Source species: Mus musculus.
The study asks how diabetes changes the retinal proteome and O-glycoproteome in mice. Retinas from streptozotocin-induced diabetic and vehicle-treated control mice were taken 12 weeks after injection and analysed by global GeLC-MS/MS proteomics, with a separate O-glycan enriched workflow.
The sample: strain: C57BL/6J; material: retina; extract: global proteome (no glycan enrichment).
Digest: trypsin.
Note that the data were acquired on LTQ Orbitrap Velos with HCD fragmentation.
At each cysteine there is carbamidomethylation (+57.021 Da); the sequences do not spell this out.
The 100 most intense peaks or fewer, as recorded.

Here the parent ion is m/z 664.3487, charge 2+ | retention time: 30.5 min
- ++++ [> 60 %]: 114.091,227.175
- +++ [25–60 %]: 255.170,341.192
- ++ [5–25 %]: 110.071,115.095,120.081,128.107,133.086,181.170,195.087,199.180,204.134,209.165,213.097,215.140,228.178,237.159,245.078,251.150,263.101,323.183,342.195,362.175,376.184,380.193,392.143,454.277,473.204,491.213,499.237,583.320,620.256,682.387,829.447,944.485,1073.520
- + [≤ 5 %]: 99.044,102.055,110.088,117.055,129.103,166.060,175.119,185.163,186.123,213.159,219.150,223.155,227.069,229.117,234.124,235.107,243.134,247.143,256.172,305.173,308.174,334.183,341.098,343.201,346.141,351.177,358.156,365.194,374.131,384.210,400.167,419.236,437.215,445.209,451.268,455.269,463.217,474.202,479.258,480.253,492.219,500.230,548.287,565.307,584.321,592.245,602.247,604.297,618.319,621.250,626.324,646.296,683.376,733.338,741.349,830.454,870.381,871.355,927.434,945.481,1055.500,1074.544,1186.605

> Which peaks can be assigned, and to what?
a1 = 114.09 | a2 = 227.18 | y3 = 341.19 | b2 = 255.17 | H immonium = 110.07 | y2 = 204.13 | internal HG = 195.09 | y4 = 454.28 | internal EDFV = 491.21 | y5 = 583.32 | y3+i = 342.20 | b4 = 499.24 | a2+i = 228.18 | y3-18 = 323.18 | F immonium = 120.08 | internal IH = 251.15 | b2-18 = 237.16 | y9 = 1073.52 | y6 = 682.39 | y7 = 829.45 | internal EDF = 392.14 | y8 = 944.49 | internal EIH = 380.19 | internal DF = 263.10 | a1+i = 115.10 | internal FVE = 376.18 | internal LE-28 = 215.14 | internal ED = 245.08 | internal LE = 243.13 | b3 = 384.21 | internal VE = 229.12 | y8+i = 945.48 | y5-18 = 565.31 | y1-18 = 129.10 | internal IH-28 = 223.16 | internal VEIH = 479.26 | y2-18 = 186.12 | internal FV-28 = 219.15 | internal EDFV+i = 492.22 | y5+i = 584.32 | y7+i = 830.45 | b2+i = 256.17 | y9-18 = 1055.50 | internal EIHG = 437.22 | internal EDF-18 = 374.13 | internal DF-28 = 235.11 | b5 = 646.30 | internal FV = 247.14 | y10 = 1186.61 | y3+2i = 343.20 | E immonium = 102.06 | internal IHG = 308.17

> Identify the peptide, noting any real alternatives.
- (ac)-VLEDFVEIHGK: highly likely, 90%

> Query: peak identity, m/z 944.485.
The ion observed at m/z 944.485 is y8. It represents the last 8 residues (DFVEIHGK), charge 1+.

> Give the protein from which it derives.
Alpha-crystallin A chain (Cryaa, P24622), residues 112 to 122.